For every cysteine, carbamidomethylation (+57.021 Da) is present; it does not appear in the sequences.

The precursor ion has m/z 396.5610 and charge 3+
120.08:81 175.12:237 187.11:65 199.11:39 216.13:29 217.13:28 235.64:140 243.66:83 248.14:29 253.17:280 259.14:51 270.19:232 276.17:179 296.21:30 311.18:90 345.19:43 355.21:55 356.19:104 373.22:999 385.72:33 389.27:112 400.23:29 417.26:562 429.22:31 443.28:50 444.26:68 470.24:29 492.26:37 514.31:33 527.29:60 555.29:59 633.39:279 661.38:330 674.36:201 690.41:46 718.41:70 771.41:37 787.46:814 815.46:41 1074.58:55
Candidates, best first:
  LRFPFT(-18.01)APTR: strong
Mods: dehydration on T6
Theoretical neutral mass: 1186.6611 Da
Error: +0.0 ppm
Share of listed intensity explained: 86%
Backbone bonds with an ion: 9 of 9
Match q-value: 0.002
Organism: Trichoplusia ni
Order taken from the database: none
Assigned peaks: 120.08: imm F; 175.12: y1; 187.11: y3^2; 199.11: PT internal; 253.17: b2-NH3; 259.14: y2-NH3; 270.19: b2; 276.17: y2; 355.21: y3-H2O; 356.19: y3-NH3; 373.22: y3; 389.27: a3; 400.23: b3-NH3; 417.26: b3; 444.26: y4; 514.31: b4; 527.29: y5; 633.39: a5; 661.38: b5; 674.36: y6; 771.41: y7; 787.46: a7; 815.46: b7; 1074.58: y9

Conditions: Organisms in this study: Spodoptera frugiperda and Trichoplusia ni. Sample details: strain: High Five; material: cells; extract: tryptic peptides, high pH reversed-phase prefractionated; method: MaxQuant Andromeda peak list, HCD FTMS. Protease: trypsin. Peaks come from MaxQuant's processed lists, in which most multiply charged fragments are given as 1+.